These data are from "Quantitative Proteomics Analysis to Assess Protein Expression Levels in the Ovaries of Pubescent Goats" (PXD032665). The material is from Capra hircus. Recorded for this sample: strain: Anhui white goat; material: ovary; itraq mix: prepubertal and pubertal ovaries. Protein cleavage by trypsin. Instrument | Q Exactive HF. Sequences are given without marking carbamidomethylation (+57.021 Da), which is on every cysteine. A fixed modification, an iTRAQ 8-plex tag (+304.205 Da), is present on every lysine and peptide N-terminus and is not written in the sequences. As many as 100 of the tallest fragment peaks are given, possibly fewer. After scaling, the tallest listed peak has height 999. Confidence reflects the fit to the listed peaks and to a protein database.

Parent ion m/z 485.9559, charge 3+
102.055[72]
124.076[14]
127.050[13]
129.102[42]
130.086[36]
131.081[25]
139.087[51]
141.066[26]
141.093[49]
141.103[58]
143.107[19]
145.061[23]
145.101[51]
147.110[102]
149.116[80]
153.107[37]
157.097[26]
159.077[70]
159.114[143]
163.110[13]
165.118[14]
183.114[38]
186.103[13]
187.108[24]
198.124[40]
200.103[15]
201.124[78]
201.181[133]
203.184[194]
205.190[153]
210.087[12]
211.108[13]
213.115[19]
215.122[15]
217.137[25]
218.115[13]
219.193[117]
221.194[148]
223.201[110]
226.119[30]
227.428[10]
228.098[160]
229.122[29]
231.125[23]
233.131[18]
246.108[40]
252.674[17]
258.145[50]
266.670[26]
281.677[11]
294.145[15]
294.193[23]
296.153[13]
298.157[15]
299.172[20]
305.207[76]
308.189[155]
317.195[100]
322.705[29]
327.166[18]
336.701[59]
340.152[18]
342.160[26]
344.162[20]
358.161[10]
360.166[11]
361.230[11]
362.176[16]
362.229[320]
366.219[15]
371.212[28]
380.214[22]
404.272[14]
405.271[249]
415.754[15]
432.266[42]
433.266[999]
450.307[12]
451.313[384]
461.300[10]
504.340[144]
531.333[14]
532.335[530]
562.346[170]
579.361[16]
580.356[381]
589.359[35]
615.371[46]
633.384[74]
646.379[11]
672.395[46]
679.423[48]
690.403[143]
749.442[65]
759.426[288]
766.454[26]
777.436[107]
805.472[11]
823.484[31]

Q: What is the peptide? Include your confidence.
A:
1. GAVTGSVEK 0.99

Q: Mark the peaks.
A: y1 451.313; y2 580.356; y3 679.423; y4 766.454; y5 823.484; b1 362.229; b2 433.266; b3 532.335; b4 633.384; b5 690.403; b6 777.436; y2-H2O 562.346; y2-H2O 2+ 281.677; y5-H2O 805.472; b4-H2O 615.371; b5-H2O 672.395; b6-H2O 759.426; a2 405.271; a3 504.340; a6 749.442; internal-GS-H2O 127.050; internal-TG-CO 131.081; internal-TG-H2O 141.066; internal-GS 145.061; internal-TG 159.077; internal-SV 187.108; internal-VT 201.124; internal-TGS-H2O 228.098; internal-TGS 246.108; internal-VTG 258.145; imm. E 102.055; tag ion 305.207

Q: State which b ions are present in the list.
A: b1, b2, b3, b4, b5 and b6.

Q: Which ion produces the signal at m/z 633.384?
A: m/z 633.384 is b4: the first 4 residues (GAVT), charge 1+.

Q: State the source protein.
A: Perilipin (PLIN2, A0A8C2NS03), residues 175 to 183; number of other genes with the same peptide: 2.